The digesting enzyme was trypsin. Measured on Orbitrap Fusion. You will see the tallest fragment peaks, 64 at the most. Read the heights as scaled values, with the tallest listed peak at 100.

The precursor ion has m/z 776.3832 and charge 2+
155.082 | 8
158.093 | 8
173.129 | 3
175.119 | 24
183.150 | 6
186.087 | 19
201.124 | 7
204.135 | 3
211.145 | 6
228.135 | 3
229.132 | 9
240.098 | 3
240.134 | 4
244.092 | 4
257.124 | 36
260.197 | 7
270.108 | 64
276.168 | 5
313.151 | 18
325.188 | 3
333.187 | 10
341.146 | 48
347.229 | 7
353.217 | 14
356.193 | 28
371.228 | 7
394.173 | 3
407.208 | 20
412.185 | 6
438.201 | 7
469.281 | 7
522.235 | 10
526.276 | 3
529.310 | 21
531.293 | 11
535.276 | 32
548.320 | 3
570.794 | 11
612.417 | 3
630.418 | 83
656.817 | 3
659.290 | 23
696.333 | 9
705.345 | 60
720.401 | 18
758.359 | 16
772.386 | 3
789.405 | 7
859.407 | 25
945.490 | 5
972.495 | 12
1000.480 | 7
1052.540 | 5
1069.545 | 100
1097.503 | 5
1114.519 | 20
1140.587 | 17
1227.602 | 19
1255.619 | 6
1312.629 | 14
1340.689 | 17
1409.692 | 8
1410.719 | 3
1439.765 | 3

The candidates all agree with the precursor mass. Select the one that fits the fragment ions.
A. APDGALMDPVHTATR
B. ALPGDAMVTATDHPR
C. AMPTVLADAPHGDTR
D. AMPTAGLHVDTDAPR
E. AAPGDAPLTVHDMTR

E, sequence AAPGDAPLTVHDMTR.

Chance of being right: 99%
Annotation:
int(PG) 155.082
y1-NH3 158.093
int(TV-CO) 173.129
y1 175.119
int(PL-CO) 183.150
int(TV) 201.124
int(PL) 211.145
b3 240.134
int(GDA) 244.092
int(PGD) 270.108
y2 276.168
int(APGD) 341.146
b5-H2O 394.173
y3 407.208
b5 412.185
int(PGDAP) 438.201
y4 522.235
y9-H2O 2+ 526.276
y9 2+ 535.276
int(PLTVH) 548.320
y10 2+ 570.794
y12 2+ 656.817
y5 659.290
y13-H2O 2+ 696.333
y13 2+ 705.345
y6 758.359
y7 859.407
y8 972.495
y9 1069.545
y10 1140.587
y11 1255.619
y12 1312.629
y13 1409.692